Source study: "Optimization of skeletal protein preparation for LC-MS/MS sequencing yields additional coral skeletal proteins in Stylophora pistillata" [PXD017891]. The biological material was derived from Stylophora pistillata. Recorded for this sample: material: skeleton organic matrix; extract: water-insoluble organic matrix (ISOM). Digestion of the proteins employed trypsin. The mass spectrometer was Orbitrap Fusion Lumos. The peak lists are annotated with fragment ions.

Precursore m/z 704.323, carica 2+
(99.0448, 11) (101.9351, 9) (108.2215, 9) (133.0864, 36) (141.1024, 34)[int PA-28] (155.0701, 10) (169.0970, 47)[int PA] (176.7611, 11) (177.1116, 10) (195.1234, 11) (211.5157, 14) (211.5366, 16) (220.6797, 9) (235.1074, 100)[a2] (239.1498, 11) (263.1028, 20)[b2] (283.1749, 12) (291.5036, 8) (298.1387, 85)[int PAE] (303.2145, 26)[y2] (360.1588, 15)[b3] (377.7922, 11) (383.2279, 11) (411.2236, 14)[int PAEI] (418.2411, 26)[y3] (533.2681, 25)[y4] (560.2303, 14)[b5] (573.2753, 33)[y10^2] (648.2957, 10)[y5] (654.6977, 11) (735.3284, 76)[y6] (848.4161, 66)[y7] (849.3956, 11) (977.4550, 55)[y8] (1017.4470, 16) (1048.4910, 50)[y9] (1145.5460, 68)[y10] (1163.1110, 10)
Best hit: DFPAEISDDDRK, 99%
Modifications: none; Molecular formula: C59H90N16O24; Matched intensity: 76%; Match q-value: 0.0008; Protein's organism: Stylophora pistillata; Residues whose order the peaks leave open: D1-F2, R11-K12